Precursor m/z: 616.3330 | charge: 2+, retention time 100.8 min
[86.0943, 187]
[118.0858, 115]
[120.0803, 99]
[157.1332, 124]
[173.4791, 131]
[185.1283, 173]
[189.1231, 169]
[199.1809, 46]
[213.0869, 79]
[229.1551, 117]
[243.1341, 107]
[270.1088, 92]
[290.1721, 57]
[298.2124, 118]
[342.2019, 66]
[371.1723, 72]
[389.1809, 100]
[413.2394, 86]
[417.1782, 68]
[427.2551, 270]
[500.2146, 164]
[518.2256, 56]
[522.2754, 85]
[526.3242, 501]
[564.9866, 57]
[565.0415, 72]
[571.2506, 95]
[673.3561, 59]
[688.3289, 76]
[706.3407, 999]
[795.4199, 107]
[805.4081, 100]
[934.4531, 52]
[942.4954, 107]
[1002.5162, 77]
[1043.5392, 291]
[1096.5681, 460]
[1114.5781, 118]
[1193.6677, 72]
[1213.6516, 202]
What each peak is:
- y7, 706.3407
- b5, 526.3242
- b11-H2O, 1096.5681
- b10, 1043.5392
- b4, 427.2551
- L/I immonium, 86.0943
- b2, 185.1283
- y2, 189.1231
- a2, 157.1332
- b3, 298.2124
- b11, 1114.5781
- y1, 118.0858
- b9, 942.4954
- int IE, 243.1341
- b8, 795.4199
- y8, 805.4081
- F immonium, 120.0803
- int PDG, 270.1088
- int PD, 213.0869
- y7-H2O, 688.3289
- int PDGF, 417.1782
- int IEV, 342.2019
- y3, 290.1721
- int PDGFT, 518.2256
- y9, 934.4531
Peptide matches: {"ALIEVPDGFTAV": "99%"}
Monoisotopic mass: 1230.6496 Da
Precursor mass error: +1.5 ppm
Explained intensity: 76%
Bond coverage: 8 of 11
Taxon: Homo sapiens
Order taken from the database: A1-L2, P6-G8

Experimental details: The specimen is from Homo sapiens. The sample: run type: fraction series; strain: SK-N-MC expressing HLA-A*02:01; material: cells; health: Ewing sarcoma; treatment: untreated; extract: HLA class I peptides (bb7.2 immunoprecipitation); fraction: 1. Data were acquired on peptides that had not been treated with a protease. Which instrument? Orbitrap Fusion.